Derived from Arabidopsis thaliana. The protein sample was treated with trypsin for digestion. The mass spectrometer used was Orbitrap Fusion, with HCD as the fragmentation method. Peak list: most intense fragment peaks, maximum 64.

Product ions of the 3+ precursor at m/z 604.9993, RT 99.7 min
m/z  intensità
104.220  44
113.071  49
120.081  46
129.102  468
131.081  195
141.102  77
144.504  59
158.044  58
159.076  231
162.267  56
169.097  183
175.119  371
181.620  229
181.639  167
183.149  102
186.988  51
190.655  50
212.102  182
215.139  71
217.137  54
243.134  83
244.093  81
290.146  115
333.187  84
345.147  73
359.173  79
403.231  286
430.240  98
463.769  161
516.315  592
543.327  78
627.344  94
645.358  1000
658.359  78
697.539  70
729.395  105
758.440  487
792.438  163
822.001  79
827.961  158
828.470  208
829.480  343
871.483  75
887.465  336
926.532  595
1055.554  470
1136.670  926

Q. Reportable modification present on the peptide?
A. No.

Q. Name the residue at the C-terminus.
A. R (arginine).

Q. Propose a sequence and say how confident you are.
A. ASADGFKPLPAIELLDR, high, 99%

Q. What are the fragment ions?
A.
- Imm-F, 120.08
- a2, 131.08
- internal-PA-CO, 141.10
- b2, 159.08
- internal-PA, 169.10
- y1, 175.12
- b3-H2O, 212.10
- internal-IE-CO, 215.14
- internal-IE, 243.13
- internal-ADG, 244.09
- y2, 290.15
- y3, 403.23
- y8²⁺, 463.77
- y4, 516.32
- y5-H2O, 627.34
- y5, 645.36
- y6, 758.44
- y14²⁺, 792.44
- y15²⁺, 827.96
- y15²⁺+i, 828.47
- y7, 829.48
- y16²⁺, 871.48
- b9, 887.47
- y8, 926.53
- b11, 1055.55
- y10, 1136.67

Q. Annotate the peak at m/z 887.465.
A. The peak at m/z 887.465 is the ion b9, which here means the first 9 residues (ASADGFKPL), charge 1+.

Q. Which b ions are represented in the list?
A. b2, b9 and b11.

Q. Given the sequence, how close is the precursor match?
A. By calculation the m/z is 605.0000, which means an error of -1.1 ppm.